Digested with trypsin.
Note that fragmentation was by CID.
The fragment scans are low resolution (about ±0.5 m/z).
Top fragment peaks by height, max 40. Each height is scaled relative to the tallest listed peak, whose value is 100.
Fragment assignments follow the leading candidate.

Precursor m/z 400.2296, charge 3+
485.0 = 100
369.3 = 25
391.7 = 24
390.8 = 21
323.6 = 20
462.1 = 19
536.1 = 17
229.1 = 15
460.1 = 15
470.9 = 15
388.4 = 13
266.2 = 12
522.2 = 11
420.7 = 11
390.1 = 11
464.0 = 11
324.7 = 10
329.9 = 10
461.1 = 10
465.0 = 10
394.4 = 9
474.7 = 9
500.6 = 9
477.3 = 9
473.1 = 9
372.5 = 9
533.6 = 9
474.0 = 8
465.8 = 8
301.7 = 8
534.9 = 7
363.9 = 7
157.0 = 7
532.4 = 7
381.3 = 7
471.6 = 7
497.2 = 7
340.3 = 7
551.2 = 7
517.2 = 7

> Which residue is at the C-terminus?
Arginine (R)

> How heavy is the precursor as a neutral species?
1197.667 Da, obtained as 3 × (m/z − 1.00728).

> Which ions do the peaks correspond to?
y4 (462.1) | y7++ +LGE (381.3) | b7++ (369.3) | b8++ +C (420.7) | b9++ +L (477.3) | parent-H2O+++ (394.4)

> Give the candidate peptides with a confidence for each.
  LRPALGECLAR, 98%

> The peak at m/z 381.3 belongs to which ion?
You are looking at y7++ at m/z 381.3, which corresponds to the last 7 residues (LGECLAR), charge 2+.

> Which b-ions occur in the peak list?
b7, b8 and b9.

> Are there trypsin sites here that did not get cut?
No.